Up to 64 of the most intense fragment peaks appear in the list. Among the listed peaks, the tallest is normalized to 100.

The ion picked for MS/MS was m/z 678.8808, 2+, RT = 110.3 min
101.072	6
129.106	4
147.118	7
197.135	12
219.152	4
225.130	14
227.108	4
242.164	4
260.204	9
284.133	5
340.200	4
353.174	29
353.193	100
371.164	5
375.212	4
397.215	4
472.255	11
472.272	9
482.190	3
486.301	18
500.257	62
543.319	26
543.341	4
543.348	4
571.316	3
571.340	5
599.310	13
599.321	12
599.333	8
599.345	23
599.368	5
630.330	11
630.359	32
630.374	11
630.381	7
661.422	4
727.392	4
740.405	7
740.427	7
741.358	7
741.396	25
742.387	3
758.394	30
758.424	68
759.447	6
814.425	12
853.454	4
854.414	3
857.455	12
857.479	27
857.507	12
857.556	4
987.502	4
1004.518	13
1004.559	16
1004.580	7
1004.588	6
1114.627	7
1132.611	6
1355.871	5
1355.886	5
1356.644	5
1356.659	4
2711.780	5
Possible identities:
1) QLEEQNELIIK: good
Modifications: none
Precursor mass error: +12.8 ppm
Cleavages seen: 3 of 10
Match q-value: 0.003
Assigned peaks: a1 (101.072), y1-H2O (129.106), y1 (147.118), b2-NH3 (225.130), y2 (260.204), b3-H2O (353.174), y7 (857.507)

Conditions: Organism of origin: Mus musculus. Protease: trypsin. MS/MS acquired on TripleTOF 5600.